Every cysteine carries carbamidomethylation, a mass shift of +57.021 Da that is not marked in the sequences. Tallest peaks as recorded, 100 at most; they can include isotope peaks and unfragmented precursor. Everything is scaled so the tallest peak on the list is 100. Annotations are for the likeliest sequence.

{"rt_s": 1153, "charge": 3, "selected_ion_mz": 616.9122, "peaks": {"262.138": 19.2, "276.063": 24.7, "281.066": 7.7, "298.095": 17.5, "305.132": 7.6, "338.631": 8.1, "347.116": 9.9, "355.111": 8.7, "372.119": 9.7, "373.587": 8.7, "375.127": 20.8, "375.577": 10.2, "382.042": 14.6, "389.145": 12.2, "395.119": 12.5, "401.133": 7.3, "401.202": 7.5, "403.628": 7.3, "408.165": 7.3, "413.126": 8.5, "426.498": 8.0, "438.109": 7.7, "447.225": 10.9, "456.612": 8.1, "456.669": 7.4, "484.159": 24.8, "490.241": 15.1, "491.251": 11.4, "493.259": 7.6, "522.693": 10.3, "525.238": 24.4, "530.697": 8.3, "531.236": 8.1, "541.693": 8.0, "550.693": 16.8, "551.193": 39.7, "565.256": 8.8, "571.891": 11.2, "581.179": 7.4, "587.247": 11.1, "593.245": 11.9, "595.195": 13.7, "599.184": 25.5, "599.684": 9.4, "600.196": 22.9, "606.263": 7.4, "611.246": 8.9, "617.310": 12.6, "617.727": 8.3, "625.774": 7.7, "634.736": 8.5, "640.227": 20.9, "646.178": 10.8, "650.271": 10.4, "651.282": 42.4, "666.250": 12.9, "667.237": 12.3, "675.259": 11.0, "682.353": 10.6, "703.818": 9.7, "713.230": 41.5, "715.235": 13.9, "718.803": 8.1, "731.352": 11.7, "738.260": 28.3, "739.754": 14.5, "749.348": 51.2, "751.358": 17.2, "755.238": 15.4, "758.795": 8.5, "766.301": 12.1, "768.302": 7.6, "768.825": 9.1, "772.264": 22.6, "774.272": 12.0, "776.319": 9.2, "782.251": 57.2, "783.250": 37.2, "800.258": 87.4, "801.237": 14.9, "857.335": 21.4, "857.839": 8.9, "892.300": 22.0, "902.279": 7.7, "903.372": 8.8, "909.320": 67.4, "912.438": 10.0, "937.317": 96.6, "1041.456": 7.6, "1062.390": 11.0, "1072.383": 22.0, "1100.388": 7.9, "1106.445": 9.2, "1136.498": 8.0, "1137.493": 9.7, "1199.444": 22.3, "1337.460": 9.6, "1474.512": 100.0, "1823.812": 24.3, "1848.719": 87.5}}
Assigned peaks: 262.14 y2 +DK | 650.27 y5 +CDL | 749.35 y6 +V | 525.24 y8++ +HY | 1136.50 y9 +S | 625.77 y10++ +N | 718.80 y12++ +AD | 776.32 y13++ +D | 298.10 b2 +HC | 413.13 b3 +D | 484.16 b4 +A | 599.18 b5 +D | 713.23 b6 +N | 800.26 b7 +S | 937.32 b8 +H | 1100.39 b9 +Y | 550.69 b9++ | 1199.44 b10 +V | 1474.51 b12 +CD | 581.18 b5-H2O | 782.25 b7-H2O | 541.69 b9-H2O++ | 772.26 a7 | 909.32 a8 | 1072.38 a9 | 1848.72 precursor | 389.15 int CDL | 783.25 b7-H2O M+1 | 1137.49 y9 M+1
Best match: HCDADNSHYVCDLDK 99%
Mods: only the fixed ones; Calculated monoisotopic mass: 1847.7203 Da; Precursor mass error: -3.0 ppm; Bonds covered: 11 of 14

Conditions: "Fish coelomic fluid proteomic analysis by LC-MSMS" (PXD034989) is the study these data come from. The digest was prepared with trypsin. Note that the instrument was timsTOF Pro.